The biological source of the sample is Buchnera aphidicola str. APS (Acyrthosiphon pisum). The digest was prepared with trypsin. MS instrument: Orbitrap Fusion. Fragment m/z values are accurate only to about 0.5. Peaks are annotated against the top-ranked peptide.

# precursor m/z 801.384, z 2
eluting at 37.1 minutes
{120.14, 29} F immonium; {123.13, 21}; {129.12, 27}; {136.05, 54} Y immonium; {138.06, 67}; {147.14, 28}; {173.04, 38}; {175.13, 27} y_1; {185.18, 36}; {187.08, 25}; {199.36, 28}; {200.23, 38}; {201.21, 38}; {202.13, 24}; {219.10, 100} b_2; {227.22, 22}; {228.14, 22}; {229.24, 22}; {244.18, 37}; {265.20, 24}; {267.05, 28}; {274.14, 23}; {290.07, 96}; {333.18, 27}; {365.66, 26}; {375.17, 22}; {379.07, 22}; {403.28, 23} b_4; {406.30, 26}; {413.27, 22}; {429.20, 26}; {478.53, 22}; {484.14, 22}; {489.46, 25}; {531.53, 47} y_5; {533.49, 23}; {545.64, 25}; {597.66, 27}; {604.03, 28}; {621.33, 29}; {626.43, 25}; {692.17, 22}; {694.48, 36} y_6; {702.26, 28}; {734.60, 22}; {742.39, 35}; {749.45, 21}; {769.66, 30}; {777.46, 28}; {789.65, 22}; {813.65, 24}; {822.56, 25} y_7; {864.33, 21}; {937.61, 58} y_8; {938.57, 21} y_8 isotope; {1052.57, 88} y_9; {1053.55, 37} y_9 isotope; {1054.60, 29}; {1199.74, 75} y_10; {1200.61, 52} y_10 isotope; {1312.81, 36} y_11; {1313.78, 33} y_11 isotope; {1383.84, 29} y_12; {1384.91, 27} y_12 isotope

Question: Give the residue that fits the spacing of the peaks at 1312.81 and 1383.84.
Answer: Spacing 71.03 -> alanine (A), residue mass 71.04.

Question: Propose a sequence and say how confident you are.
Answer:
  AM(+15.99)ALFDDQYGSIVR - 0.99

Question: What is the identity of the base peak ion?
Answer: The peak at m/z 219.10 is assigned to b_2, which represents the first 2 residues (AM), charge 1+.

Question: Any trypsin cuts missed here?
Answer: None.

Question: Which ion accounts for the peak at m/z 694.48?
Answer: The signal at m/z 694.48 corresponds to y_6, namely the last 6 residues (YGSIVR), charge 1+.

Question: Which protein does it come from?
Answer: Alanine--tRNA ligase (alaS, P57483), residues 641 to 654.